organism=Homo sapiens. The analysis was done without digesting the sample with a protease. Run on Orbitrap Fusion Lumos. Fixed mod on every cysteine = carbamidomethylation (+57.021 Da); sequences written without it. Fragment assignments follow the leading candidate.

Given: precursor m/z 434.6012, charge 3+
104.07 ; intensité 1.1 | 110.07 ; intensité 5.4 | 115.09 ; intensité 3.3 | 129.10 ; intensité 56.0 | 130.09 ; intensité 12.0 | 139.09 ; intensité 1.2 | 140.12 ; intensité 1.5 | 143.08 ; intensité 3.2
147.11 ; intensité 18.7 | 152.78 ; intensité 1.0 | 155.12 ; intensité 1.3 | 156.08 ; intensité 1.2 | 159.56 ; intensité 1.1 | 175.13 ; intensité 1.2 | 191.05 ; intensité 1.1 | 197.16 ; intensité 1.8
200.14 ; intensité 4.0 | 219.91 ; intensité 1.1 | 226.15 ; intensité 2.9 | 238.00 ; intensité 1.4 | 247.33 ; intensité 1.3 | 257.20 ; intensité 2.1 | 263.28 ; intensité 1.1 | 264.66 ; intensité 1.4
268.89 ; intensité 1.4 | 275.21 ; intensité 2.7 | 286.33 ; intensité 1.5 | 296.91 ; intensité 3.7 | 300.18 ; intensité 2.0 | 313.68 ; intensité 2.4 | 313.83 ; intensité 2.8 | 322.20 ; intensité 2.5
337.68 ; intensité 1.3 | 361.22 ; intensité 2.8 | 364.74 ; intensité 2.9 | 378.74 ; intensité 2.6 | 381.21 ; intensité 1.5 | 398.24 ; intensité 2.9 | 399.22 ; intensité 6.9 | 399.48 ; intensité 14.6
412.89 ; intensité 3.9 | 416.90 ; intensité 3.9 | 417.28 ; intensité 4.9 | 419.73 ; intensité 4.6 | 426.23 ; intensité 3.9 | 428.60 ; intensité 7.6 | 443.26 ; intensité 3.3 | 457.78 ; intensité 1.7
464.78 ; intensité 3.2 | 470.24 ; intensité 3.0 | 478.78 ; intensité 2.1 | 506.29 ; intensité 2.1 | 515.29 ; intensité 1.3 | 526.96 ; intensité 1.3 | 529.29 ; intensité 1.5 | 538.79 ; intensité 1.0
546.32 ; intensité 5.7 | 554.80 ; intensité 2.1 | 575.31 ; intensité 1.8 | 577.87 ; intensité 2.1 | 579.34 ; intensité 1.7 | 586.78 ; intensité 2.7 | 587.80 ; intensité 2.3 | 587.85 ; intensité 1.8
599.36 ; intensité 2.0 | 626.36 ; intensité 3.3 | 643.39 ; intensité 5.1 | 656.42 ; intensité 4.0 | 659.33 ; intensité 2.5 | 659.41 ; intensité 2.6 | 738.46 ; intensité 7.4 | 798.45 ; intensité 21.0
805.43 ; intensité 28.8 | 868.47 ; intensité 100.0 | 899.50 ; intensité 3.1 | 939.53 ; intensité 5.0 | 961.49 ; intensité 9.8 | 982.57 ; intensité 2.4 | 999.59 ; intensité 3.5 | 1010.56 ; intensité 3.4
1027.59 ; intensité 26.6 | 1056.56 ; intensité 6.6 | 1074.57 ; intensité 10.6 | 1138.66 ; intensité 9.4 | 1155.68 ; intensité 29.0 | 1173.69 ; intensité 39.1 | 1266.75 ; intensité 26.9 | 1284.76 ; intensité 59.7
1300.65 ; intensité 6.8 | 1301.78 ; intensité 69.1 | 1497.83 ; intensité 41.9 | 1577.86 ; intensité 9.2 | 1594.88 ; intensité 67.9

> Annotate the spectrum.
m/z 147.11: y1
m/z 275.21: y2
m/z 417.28: y4
m/z 546.32: y5
m/z 659.41: y6
m/z 1173.69: y10
m/z 515.29: b4
m/z 643.39: b5
m/z 322.20: b5^2
m/z 378.74: b6^2
m/z 443.26: b7^2
m/z 478.78: b8^2
m/z 1027.59: b9
m/z 1155.68: b10
m/z 129.10: y1-H2O
m/z 130.09: y1-NH3
m/z 257.20: y2-H2O
m/z 264.66: y5-H2O^2
m/z 626.36: b5-NH3
m/z 313.68: b5-NH3^2
m/z 738.46: b6-H2O
m/z 939.53: b8-NH3
m/z 1010.56: b9-NH3
m/z 1138.66: b10-NH3
m/z 999.59: a9
m/z 428.60: parent-H2O^3
m/z 1301.78: parent

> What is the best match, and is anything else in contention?
KTREKLEAAKK - secure, 99%

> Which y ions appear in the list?
y1, y2, y4, y5, y6 and y10.

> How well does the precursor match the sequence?
The theoretical value, m/z 434.6015, yields a relative error of -0.7 ppm.